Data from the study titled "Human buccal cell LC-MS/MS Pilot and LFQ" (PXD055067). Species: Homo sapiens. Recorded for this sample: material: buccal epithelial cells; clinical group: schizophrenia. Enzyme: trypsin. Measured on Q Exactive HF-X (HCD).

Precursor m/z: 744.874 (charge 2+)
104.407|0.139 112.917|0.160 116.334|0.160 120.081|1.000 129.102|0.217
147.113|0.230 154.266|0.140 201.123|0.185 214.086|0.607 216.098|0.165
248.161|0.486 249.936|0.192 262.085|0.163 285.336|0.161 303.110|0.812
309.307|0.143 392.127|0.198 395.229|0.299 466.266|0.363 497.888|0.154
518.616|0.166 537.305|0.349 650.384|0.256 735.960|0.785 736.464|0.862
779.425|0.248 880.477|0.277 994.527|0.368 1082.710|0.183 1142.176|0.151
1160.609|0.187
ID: LSFM(ox)NTELAAFTK
Confidence: very high
PTMs: oxidation on M4
Formula: C67H105N15O21S
Calculated monoisotopic mass: 1487.7330 Da
Matched intensity: 47%
Taxon: Homo sapiens
Neutral mass: 1487.733 Da
Termini: one end was not made by the enzyme
Order taken from the database: L1-S2, F3-M4
What each peak is: 120.08 -> imm. F | 248.16 -> y2 | 994.53 -> y9 | 466.27 -> y4 | 537.31 -> y5 | 395.23 -> y3 | 880.48 -> y8 | 650.38 -> y6 | 779.43 -> y7 | 147.11 -> y1 | 129.10 -> y1-H2O | 201.12 -> b2 | 216.10 -> int NT | 262.09 -> int M(ox)N